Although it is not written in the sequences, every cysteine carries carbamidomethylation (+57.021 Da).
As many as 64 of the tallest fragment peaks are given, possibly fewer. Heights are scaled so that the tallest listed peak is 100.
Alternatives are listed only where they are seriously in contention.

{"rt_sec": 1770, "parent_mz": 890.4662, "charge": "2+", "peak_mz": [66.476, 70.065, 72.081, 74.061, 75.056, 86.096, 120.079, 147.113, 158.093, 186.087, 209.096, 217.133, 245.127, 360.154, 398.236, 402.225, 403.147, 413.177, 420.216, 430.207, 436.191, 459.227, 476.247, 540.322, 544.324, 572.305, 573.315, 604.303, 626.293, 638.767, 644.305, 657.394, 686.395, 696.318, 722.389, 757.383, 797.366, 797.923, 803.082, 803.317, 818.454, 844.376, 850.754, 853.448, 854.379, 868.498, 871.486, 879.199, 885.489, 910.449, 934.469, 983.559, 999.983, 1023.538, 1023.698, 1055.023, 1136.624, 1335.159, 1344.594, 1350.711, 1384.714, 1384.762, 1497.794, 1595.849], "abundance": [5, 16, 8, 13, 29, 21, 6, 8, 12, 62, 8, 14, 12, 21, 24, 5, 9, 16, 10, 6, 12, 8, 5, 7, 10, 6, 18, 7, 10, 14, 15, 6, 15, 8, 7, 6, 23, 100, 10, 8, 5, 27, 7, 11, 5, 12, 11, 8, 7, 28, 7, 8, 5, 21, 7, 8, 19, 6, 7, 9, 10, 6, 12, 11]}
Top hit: GQPFDVLIITTEDGFK
Match confidence: 99%
PTMs: none
Elemental formula: C82H126N18O26
Mass error: +4.9 ppm
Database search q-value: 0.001
Order not shown by the fragments: G1-Q2, D5-V6, T11-F15
Labelled peaks: 797.92 [y14^2], 186.09 [b2], 910.45 [y8], 797.37 [y7], 1023.54 [y9], 360.15 [int. PFD], 86.10 [L/I immonium], 1136.62 [y10], 70.07 [P immonium], 413.18 [b4-17], 644.31 [b6], 217.13 [int. PF-28], 74.06 [T immonium], 245.13 [int. PF], 158.09 [a2], 1497.79 [y13], 853.45 [b8-17], 626.29 [b6-18], 403.15 [int. TEDG], 1350.71 [y12], 983.56 [b9], 696.32 [y6], 459.23 [int. PFDV], 72.08 [V immonium], 147.11 [y1], 757.38 [b7], 572.31 [int. PFDVL], 430.21 [b4], 120.08 [F immonium]

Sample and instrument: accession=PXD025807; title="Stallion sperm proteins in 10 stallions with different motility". Organism(s): Equus caballus. Sample conditions: material: spermatozoa; method: reversed-phase UHPLC, positive ESI, Q-TOF, auto MS/MS, label-free. Protease for the digest: trypsin. For these spectra the fragmentation method was CID.